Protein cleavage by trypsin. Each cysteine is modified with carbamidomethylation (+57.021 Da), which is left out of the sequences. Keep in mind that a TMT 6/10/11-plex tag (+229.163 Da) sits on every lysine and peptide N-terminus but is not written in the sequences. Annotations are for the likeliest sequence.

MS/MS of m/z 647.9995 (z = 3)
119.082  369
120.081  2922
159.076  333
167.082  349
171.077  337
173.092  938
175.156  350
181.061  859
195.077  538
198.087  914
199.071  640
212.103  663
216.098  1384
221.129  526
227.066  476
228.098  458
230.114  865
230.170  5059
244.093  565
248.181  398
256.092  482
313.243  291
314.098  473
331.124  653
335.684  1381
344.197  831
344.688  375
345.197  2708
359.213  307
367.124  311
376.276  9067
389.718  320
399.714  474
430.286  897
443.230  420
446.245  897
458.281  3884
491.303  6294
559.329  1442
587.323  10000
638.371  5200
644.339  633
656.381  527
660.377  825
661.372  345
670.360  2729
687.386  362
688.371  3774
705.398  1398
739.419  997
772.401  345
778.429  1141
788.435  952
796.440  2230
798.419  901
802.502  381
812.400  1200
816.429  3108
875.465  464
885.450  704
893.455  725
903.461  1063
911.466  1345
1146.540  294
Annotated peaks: 376.276 y1 +K | 491.303 y2 +D | 638.371 y3 +F | 739.419 y4 +T | 796.440 y5 +G | 911.466 y6 +D | 345.197 b1 +D | 458.281 b2 +L | 587.323 b3 +E | 688.371 b4 +T | 816.429 b5 +Q | 903.461 b6 +S | 1146.540 b8 +QD | 778.429 y5-18 | 389.718 y5-18^2 | 893.455 y6-18 | 670.360 b4-18 | 798.419 b5-18 | 885.450 b6-18 | 430.286 a2 | 559.329 a3 | 660.377 a4 | 788.435 a5 | 875.465 a6 | 159.076 internal-GT | 198.087 internal-QS-18 | 212.103 internal-TQ-18 | 216.098 internal-QS | 230.114 internal-TQ | 244.093 internal-QD | 331.124 internal-SQD | 120.081 immonium F | 230.170 cleaved tag
Peptide candidates: {"DLETQSQDGTFDK": "near certain"}
PTMs: only the fixed ones; Calculated monoisotopic mass: 1940.9733 Da; Intensity explained: 81%; Order taken from the database: none